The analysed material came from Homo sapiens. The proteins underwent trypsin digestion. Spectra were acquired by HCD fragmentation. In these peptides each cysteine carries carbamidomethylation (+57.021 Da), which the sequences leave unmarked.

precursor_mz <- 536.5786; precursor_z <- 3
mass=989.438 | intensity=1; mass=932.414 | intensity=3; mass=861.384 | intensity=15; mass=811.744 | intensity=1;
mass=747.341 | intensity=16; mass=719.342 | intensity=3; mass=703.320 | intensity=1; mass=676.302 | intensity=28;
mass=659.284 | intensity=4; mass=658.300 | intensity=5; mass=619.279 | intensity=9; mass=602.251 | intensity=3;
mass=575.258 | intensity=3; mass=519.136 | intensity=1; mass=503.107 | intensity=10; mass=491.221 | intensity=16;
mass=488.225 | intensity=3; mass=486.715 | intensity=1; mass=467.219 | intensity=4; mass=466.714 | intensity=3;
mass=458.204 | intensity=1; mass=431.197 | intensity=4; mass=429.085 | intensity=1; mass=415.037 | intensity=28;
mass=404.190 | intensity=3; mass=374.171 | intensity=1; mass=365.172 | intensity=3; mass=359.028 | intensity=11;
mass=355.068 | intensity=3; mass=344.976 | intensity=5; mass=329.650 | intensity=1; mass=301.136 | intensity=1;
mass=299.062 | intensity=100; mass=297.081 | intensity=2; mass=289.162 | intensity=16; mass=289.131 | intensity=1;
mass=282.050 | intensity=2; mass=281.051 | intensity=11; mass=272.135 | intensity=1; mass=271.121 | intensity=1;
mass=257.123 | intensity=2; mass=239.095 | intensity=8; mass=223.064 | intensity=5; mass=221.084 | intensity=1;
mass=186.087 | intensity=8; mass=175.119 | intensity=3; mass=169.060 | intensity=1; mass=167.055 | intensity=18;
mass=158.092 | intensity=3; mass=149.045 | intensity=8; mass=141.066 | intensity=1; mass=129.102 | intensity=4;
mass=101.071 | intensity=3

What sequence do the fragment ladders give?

The 3+ precursor ion, m/z 536.5786, has neutral mass 1606.714 Da.

y ladder (C-terminus first), start = water + proton (19.018):
y1 175.119: +156.101 = R
y2 289.162: +114.043 = N
y3 404.190: +115.028 = D
y4 491.221: +87.031 = S
y5 619.279: +128.058 = Q
Subtract the last y ion from the whole peptide (MH+): 988.44 = unidentified residues

Start at 1.007 (a proton) and follow the b series from the N-terminus:
b? 488.225: +487.218 = unidentified residues
b? 575.258: +87.033 = S
b? 676.302: +101.044 = T
b? 747.341: +71.039 = A
b? 861.384: +114.043 = N
b? 932.414: +71.030 = A
b? 989.438: +57.024 = G

These singly charged ions give only part of the sequence: [487.218 Da]STANAGQSDNR.

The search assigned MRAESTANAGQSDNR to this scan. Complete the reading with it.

The gap of 487.218 is MRAE, calculated 487.221.
Its calculated mass is 1606.712 Da, and the precursor gives 1606.714.

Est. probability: 0.99
Marked peaks:
ion	m/z
imm. Q	101.071
y1-NH3	158.092
y1	175.119
internal-ANA	257.123
b2-NH3	271.121
y2-NH3	272.135
y2	289.162
y5-H2O^2+	301.136
b6-H2O^2+	329.650
b7-H2O^2+	365.172
b7^2+	374.171
y3	404.190
b8^2+	431.197
b9-NH3^2+	458.204
b9^2+	466.714
b10-NH3^2+	486.715
b4	488.225
y4	491.221
b5	575.258
y5-NH3	602.251
y5	619.279
b6-H2O	658.300
b6-NH3	659.284
b6	676.302
a7	719.342
b7	747.341
b8	861.384
b9	932.414
b10	989.438